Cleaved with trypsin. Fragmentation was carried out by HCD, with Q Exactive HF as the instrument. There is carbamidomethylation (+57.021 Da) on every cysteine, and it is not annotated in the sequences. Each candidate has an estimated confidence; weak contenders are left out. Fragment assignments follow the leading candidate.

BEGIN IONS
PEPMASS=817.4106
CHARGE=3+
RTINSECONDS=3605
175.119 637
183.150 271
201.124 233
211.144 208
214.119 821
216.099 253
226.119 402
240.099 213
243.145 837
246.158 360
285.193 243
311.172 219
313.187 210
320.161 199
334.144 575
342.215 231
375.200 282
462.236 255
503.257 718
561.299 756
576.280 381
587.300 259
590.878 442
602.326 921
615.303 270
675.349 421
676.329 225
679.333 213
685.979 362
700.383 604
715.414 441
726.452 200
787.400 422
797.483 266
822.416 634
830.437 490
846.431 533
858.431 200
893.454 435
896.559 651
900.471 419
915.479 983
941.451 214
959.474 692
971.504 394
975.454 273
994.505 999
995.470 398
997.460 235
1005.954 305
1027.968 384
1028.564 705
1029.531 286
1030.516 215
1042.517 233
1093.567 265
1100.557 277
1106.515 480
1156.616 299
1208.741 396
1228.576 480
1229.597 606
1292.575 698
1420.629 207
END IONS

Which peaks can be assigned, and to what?
334.14 [y3] | 462.24 [y4] | 576.28 [y5] | 675.35 [y6] | 822.42 [y7] | 893.45 [y8] | 994.51 [y9] | 1093.57 [y10] | 201.12 [b2] | 787.40 [b7] | 900.47 [b8] | 971.50 [b9] | 1100.56 [b10] | 1229.60 [b11] | 615.30 [b11^2] | 679.33 [b12^2] | 311.17 [b3-H2O] | 313.19 [internal KPS] | 320.16 [internal TAF] | 342.22 [internal VNK]

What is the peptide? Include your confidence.
LSQDKQSLAEEQVTAFVNKPSM, probability 0.99